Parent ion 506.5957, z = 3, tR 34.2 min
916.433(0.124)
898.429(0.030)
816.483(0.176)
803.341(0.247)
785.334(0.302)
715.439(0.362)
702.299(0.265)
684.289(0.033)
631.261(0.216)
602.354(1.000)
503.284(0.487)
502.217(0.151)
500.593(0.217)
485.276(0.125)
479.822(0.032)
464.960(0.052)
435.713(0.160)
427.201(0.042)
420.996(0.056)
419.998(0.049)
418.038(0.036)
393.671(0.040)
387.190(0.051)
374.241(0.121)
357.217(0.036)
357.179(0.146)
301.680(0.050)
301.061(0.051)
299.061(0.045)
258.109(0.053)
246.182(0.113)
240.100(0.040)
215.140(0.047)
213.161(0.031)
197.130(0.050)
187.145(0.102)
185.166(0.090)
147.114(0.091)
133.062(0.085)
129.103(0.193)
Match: KEEDQ[Deamidated]ATLVEQVK
Assignment confidence: 99%
PTMs: deamidation on Q5
Mass error: +2.1 ppm
From protein: Serine/Arginine-related protein 53 (RSRC1, Q96IZ7)
Protein positions: 215-227
Protein's organism: Homo sapiens
Peak identities: {"y1-H2O": 129.10, "y1": 147.11, "int. LV-CO": 185.17, "int. TL-CO": 187.15, "int. TL-H2O": 197.13, "int. LV": 213.16, "int. TL": 215.14, "int. EQ-H2O": 240.10, "y2": 246.18, "int. EQ": 258.11, "y5 2+": 301.68, "int. VEQ": 357.18, "y3-NH3": 357.22, "y3": 374.24, "b3": 387.19, "y4-H2O": 485.28, "p-H2O 3+": 500.59, "b4": 502.22, "y4": 503.28, "y5": 602.35, "b5": 631.26, "b6-H2O": 684.29, "b6": 702.30, "y6": 715.44, "b7-H2O": 785.33, "b7": 803.34, "y7": 816.48, "b8-H2O": 898.43, "b8": 916.43}

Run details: Sample from Homo sapiens. Digestion: trypsin. MS2 fragmentation method: HCD.